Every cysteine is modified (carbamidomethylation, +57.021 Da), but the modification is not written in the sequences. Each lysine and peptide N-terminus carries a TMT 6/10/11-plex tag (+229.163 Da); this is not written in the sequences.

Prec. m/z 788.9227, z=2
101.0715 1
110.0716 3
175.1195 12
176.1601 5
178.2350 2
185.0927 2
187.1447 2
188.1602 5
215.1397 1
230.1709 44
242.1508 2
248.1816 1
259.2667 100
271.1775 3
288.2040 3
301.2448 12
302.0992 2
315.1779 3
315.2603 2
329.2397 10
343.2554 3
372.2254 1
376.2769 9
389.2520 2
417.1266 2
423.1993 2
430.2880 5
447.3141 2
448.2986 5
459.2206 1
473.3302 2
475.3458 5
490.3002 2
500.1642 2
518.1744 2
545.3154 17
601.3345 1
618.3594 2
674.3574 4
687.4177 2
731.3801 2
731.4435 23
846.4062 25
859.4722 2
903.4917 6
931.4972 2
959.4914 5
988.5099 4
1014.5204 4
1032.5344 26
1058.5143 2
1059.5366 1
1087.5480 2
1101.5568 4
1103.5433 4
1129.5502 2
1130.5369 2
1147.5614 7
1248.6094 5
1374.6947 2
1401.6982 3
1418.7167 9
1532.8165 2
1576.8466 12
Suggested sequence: VTN[Deamidated]EGDIQTTLR
How sure: 0.99
Runners-up: none
Modified residues: deamidation on N3
Theoretical neutral mass: 1575.8307 Da
Precursor error: +0.1 ppm
Cleavages seen: 11 of 11
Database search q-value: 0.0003
Species: Bacillus subtilis
Residues the ladder does not order: none
Identified fragments:
  230.1709 cleaved tag
  1032.5344 y9
  846.4062 b6
  731.4435 y6
  545.3154 b3
  1576.8466 parent
  301.2448 a1
  175.1195 y1
  329.2397 b1
  1147.5614 y10
  903.4917 y8
  1248.6094 y11
  959.4914 b7
  430.2880 b2
  674.3574 b4
  1014.5204 y9-H2O
  271.1775 y2-NH3
  288.2040 y2
  1130.5369 y10-NH3
  1087.5480 b8
  417.1266 int. N[Deamidated]EGD
  187.1447 int. TL-CO
  242.1508 int. IQ
  302.0992 int. N[Deamidated]EG
  490.3002 y4
  931.4972 a7
  618.3594 y5
  389.2520 y3
  1129.5502 y10-H2O
  731.3801 b5
  601.3345 y5-NH3
  101.0715 imm(Q)
  372.2254 y3-NH3
  215.1397 int. TL

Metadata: The sample originates from Bacillus subtilis PY79. Enzymatic digestion was performed using trypsin. Source instrument: Orbitrap Fusion.